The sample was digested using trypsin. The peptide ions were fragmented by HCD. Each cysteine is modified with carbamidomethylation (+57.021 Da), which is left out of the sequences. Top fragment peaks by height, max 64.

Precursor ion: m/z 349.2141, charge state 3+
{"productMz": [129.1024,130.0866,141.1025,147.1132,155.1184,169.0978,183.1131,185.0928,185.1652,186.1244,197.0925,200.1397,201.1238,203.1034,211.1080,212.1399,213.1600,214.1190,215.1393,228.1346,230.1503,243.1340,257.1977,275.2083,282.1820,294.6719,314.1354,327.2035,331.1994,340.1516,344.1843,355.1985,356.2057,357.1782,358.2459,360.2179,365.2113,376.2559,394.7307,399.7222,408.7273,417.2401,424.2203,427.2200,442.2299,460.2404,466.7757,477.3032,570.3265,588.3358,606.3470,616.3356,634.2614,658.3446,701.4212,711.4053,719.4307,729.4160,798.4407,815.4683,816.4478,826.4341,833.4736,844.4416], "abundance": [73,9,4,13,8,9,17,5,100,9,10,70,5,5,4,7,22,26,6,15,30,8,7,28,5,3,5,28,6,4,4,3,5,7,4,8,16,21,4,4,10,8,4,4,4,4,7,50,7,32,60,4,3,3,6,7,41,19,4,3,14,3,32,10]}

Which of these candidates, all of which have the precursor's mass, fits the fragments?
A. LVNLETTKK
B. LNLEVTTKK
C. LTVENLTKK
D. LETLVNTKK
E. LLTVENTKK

A; LVNLETTKK.

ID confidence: secure, 99%
Identified fragments: 129.1024 y1-H2O+, 130.0866 y1-NH3+, 147.1132 y1+, 185.0928 int TT-H2O, 185.1652 a2+, 186.1244 int VN-CO, 200.1397 int NL-CO, 203.1034 int TT, 213.1600 b2+, 214.1190 int VN, 215.1393 int LE-CO, 228.1346 int NL, 230.1503 y4-H2O++, 243.1340 int LE, 257.1977 y2-H2O+, 275.2083 y2+, 294.6719 y5-H2O++, 327.2035 b3+, 331.1994 int TTK, 344.1843 int LET, 357.1782 int NLE, 358.2459 y3-H2O+, 360.2179 y6++, 376.2559 y3+, 408.7273 y7-NH3++, 417.2401 y7++, 460.2404 int ETTK, 466.7757 y8++, 477.3032 y4+, 588.3358 y5-H2O+, 606.3470 y5+, 701.4212 y6-H2O+, 719.4307 y6+, 815.4683 y7-H2O+, 816.4478 y7-NH3+, 833.4736 y7+